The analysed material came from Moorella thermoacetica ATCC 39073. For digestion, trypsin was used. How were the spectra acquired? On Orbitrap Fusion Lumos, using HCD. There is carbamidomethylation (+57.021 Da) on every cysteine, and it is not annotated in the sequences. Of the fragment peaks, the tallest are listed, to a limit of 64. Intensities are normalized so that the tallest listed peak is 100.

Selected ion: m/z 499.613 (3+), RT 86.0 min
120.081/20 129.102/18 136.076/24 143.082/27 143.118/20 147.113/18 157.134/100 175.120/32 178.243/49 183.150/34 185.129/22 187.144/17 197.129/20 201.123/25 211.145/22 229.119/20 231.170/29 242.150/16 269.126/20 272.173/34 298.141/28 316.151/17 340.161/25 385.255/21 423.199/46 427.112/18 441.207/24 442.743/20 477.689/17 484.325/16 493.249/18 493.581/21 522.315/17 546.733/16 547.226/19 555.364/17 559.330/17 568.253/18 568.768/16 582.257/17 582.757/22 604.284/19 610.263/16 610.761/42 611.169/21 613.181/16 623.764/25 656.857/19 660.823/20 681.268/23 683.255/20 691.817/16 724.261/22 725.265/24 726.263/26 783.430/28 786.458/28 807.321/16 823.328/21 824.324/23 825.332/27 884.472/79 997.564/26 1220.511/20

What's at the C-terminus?
Arginine, written R.

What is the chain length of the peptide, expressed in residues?
Its length is 13 residues.

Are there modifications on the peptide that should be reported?
No, there is none to report.

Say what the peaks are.
imm F 120.08; a2 157.13; y1 175.12; b2 185.13; y2 272.17; int IDS-H2O 298.14; int IDS 316.15; y3 385.26; y7++ 442.74; y4 522.32; y11++ 656.86; y6 783.43; y7 884.47; y8 997.56

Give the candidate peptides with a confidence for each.
AIDSLITNFHLPR (prob. 99%)